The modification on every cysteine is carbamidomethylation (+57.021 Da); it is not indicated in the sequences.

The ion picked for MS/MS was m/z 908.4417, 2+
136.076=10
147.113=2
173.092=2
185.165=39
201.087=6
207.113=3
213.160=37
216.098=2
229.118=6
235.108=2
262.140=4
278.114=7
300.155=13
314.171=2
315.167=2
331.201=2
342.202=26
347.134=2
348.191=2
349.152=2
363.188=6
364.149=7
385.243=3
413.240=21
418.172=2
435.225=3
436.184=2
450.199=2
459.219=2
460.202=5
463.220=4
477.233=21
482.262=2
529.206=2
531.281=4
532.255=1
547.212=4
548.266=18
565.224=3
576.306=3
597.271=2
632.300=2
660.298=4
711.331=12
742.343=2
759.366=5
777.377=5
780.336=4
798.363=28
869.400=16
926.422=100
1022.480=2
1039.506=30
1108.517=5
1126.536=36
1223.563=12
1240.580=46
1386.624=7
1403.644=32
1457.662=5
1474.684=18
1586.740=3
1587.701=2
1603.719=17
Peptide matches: {"IVEAYNSIGASYANTDK": "weak, 55%", "VIEAYNSIGASYANTDK": "weak, 40%"}
Measured neutral mass: 1814.869 Da
Peak assignments (best match):
| m/z | ion |
|---|---|
| 926.42 | y9 |
| 1240.58 | y12 |
| 185.17 | a2 |
| 213.16 | b2 |
| 1126.54 | y11 |
| 1403.64 | y13 |
| 1039.51 | y10 |
| 798.36 | y7 |
| 342.20 | b3 |
| 477.23 | y4 |
| 413.24 | b4 |
| 548.27 | y5 |
| 1474.68 | y14 |
| 1603.72 | y15 |
| 869.40 | y8 |
| 300.16 | int. VEA |
| 1223.56 | y12-NH3 |
| 711.33 | y6 |
| 136.08 | imm. Y |
| 278.11 | int. YN |
| 364.15 | int. EAY |
| 1386.62 | y13-NH3 |
| 363.19 | y3 |
| 201.09 | int. EA |
| 229.12 | int. VE |
| 1457.66 | y14-NH3 |
| 759.37 | b7-H2O |
| 1108.52 | y11-H2O |
| 777.38 | b7 |
| 460.20 | y4-NH3 |
| 463.22 | int. VEAY |
| 262.14 | y2 |
| 576.31 | b5 |
| 385.24 | a4 |
| 207.11 | int. AY-CO |
| 349.15 | int. AYN |
| 147.11 | y1 |
| 235.11 | int. AY |
| 1022.48 | y10-NH3 |
| 436.18 | int. AYNS |
| 216.10 | int. NT |
| 459.22 | y4-H2O |
| 450.20 | int. YANT |
| 315.17 | int. NSI |
| 173.09 | int. EA-CO |

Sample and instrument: The sample comes from Flavobacterium johnsoniae. Sample details: strain: CJ1827 (streptomycin-resistant derivative of ATCC 17061); material: cell lysate; medium: Casitone Yeast Extract (CYE); extract: anti-GFP co-immunoprecipitation after DSSO cross-linking. Enzymatic digestion was performed using trypsin. The measurements were made on Q Exactive Plus. Fragment m/z values are singly charged equivalents where a charge could be assigned, and as recorded otherwise.